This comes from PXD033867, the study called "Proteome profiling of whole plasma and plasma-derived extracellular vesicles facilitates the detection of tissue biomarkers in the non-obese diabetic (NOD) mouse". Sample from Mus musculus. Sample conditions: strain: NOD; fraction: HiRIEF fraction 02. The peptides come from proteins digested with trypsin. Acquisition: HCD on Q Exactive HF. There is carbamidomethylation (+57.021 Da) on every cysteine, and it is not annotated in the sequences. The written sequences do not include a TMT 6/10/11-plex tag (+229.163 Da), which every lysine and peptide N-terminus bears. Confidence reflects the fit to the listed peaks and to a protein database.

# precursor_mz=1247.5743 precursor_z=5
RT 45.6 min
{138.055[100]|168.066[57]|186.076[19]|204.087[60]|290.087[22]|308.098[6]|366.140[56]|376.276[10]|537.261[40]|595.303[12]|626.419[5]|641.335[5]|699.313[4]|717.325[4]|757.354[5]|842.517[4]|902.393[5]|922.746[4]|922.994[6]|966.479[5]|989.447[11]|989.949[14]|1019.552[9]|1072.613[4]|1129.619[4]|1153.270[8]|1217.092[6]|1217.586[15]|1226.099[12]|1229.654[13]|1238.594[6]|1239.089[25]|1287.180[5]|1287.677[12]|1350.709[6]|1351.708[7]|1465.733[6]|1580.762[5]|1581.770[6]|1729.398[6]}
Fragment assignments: no assignments
Peptide: none found
Neutral mass: 6232.835 Da